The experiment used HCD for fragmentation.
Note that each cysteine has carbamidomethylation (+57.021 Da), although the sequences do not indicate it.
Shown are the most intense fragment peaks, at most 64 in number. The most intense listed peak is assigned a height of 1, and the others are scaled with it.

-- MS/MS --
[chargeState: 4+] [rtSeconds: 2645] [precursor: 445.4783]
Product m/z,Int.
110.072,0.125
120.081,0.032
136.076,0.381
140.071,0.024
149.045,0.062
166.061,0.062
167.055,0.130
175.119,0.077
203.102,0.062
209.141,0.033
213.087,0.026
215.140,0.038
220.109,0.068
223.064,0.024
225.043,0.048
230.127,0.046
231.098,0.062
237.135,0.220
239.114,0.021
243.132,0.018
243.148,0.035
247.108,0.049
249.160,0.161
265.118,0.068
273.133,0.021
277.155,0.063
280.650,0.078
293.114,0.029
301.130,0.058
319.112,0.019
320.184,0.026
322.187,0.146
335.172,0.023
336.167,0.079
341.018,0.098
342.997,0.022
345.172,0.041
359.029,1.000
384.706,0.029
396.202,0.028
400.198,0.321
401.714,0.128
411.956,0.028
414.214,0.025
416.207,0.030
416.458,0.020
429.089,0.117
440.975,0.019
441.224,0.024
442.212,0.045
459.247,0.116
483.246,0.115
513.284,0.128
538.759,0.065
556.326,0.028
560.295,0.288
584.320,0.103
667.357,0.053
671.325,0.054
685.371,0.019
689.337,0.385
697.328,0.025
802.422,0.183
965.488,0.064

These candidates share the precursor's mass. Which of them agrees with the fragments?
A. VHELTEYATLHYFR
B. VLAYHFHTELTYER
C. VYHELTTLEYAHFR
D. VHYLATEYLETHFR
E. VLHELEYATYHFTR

D, sequence VHYLATEYLETHFR. Totals of matched b and y ions: 4 for A, 2 for B, 5 for C, 17 for D and 3 for E.

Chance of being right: 99%
What each peak is:
imm. H: 110.07
imm. F: 120.08
imm. Y: 136.08
y1: 175.12
int. TE-CO: 203.10
a2: 209.14
int. TE-H2O: 213.09
int. LE-CO: 215.14
y3++: 230.13
int. TE: 231.10
b2: 237.14
int. TH: 239.11
int. LE: 243.13
int. YL-CO: 249.16
int. EY-CO: 265.12
int. HY-CO: 273.13
int. YL: 277.16
y4++: 280.65
int. EY: 293.11
int. HY: 301.13
y2: 322.19
y5-H2O++: 336.17
y5++: 345.17
b3: 400.20
y6++: 401.71
int. HYL: 414.21
precursor-H2O++++: 440.98
precursor-NH3++++: 441.22
y3: 459.25
y7++: 483.25
b4: 513.28
y8-H2O++: 538.76
a5: 556.33
y4: 560.30
b5: 584.32
b6-H2O: 667.36
y5-H2O: 671.33
b6: 685.37
y5: 689.34
y6: 802.42
y7: 965.49